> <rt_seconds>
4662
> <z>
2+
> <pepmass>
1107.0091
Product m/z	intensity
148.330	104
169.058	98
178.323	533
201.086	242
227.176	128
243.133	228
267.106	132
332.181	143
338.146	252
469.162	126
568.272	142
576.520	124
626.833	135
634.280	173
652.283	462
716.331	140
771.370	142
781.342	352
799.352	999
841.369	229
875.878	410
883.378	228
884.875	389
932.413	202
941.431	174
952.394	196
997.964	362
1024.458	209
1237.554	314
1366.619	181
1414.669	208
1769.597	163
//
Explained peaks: 201.09 y(2)-H2O, 227.18 internal-LI, 243.13 internal-IE, 267.11 b(2), 332.18 y(3), 338.15 b(3), 568.27 internal-PQGGVE, 634.28 b(5)-H2O, 652.28 b(5), 781.34 b(6)-H2O, 799.35 b(6), 841.37 b(15) 2+, 875.88 b(16)-H2O 2+, 884.88 b(16) 2+, 932.41 b(17)-H2O 2+, 941.43 b(17) 2+, 997.96 b(18) 2+, 1024.46 b(8), 1237.55 b(11), 1366.62 b(12), 1414.67 y(14)
Candidate: EHAWQFPQGGVEGEESLIEA
Chance of being right: 50%
Competing matches: EHAWQFPQGGVEGEESLLEA (50%)
These differ only by I and L, which have the same mass.

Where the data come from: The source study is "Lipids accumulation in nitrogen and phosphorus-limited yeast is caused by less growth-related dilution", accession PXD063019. Organisms in this study: Yarrowia lipolytica and Rhodotorula toruloides. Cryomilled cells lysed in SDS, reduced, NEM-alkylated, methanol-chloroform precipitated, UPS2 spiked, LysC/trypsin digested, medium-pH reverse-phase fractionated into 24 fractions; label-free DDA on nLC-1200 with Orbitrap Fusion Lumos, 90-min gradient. Experimental condition: strain: IFO0880; material: cells; method: label-free data-dependent acquisition, Orbitrap Fusion Lumos. Peptides were generated by digestion with trypsin. Fragmentation mode: HCD.